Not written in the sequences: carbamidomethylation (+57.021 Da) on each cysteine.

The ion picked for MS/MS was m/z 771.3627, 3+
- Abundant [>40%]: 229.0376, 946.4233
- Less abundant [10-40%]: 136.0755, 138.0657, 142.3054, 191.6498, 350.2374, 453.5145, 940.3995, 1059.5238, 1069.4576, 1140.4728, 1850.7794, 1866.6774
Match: KVCDNTLDIIAEYDEEWAK (prob. 90%)
Mods: only the fixed ones
Theoretical neutral mass: 2311.0678 Da
Error: -0.7 ppm
Bonds covered: 5 of 18
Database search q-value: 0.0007
Precursor neutral mass: 2311.066 Da
Order not fixed by the main ion series: K1-D8, Y13-K19
Fragment annotation:
immonium Y: 136.0755
y7: 940.3995
b8: 946.4233
b9: 1059.5238
y8: 1069.4576
y9: 1140.4728

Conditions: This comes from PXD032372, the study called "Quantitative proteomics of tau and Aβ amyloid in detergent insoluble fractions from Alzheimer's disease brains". The sample derives from Homo sapiens. Sample conditions: material: frontal cortex; clinical group: Alzheimer's disease. Digestion enzyme: trypsin. Spectra from Orbitrap Eclipse, fragmentation method HCD.